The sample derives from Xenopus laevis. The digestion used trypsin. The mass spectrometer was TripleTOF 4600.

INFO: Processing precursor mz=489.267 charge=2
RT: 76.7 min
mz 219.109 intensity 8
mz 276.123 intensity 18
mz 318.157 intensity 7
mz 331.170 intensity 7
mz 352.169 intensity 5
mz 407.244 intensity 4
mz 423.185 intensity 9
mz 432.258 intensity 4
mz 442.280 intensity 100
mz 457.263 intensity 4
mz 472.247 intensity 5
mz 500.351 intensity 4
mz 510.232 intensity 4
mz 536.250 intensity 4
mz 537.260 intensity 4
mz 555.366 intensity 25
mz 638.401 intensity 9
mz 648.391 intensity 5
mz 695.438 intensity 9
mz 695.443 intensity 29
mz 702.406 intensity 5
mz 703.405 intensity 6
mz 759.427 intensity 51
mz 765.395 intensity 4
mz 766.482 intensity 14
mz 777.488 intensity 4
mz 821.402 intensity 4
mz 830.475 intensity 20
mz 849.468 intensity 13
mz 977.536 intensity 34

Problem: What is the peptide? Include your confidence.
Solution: FAGM[+15.9949]IPLGR
Match confidence: 99%
Competing matches: nothing close

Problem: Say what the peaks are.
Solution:
ion	m/z
b2	219.11
y4	442.28
b5	536.25
y5	555.37
y6-CH4SO	638.40
y6	702.41
y7	759.43
y8	830.48
prec	977.54

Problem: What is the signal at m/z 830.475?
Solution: m/z 830.475 = y8; the last 8 residues (AGMIPLGR), charge 1+.

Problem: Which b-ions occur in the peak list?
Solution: b2 and b5.